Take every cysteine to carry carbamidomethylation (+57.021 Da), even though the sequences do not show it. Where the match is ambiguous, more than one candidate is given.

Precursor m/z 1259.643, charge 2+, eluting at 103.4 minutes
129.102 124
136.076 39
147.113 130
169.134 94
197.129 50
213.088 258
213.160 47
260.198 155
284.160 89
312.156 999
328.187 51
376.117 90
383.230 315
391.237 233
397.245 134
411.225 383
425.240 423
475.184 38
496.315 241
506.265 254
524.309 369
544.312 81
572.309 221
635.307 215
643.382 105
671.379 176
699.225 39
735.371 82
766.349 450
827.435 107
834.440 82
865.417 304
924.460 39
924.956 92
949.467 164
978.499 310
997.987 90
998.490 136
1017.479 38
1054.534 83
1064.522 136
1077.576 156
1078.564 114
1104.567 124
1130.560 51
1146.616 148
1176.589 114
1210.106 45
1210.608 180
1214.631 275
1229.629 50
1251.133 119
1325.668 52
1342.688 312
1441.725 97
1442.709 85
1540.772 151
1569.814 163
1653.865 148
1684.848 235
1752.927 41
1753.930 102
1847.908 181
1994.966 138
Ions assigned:
ion	m/z
y1 +K	147.113
y2 +L	260.198
y3 +M	391.237
y4 +D	506.265
y5 +E	635.307
y6 +M	766.349
y7 +V	865.417
y8 +I	978.499
y9 +V	1077.576
y10 +H	1214.631
y11 +Q	1342.688
y13 +NI	1569.814
y14 +D	1684.848
y15 +Y	1847.908
y15^2+	924.460
y16 +F	1994.966
y16^2+	997.987
y17^2+ +L	1054.534
y20^2+ +PDV	1210.106
b2 +VP	197.129
b3 +D	312.156
b4 +V	411.225
b5 +L	524.309
b6 +F	671.379
b7 +Y	834.440
b8 +D	949.467
b10 +NI	1176.589
b12 +QH	1441.725
b13 +V	1540.772
b14 +I	1653.865
b14^2+	827.435
b15 +V	1752.927
b18^2+ +MED	1064.522
y1-H2O	129.102
y11-NH3	1325.668
b17-NH3^2+	998.490
a2	169.134
a3	284.160
a4	383.230
a5	496.315
a6	643.382
precursor-NH3^2+	1251.133
internal-PD	213.088
internal-VL	213.160
internal-DVL	328.187
internal-MED	376.117
internal-PDVL	425.240
internal-VMED	475.184
internal-PDVLF	572.309
internal-PDVLFY	735.371
imm. Y	136.076
Likeliest peptide: VPDVLFYDNIQHVIVMEDMLK [firm]
Molecular formula: C115H180N26O33S2; Calculated mass: 2517.2648 Da; Share of listed intensity explained: 88%; Bond coverage: 19 of 20; Observed mass: 2517.271 Da

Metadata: Organism: Homo sapiens. Conditions of this sample: material: kidney tissue; method: LC-MS/MS, Q Exactive HF. Proteolytic enzyme: trypsin. Fragmented by HCD.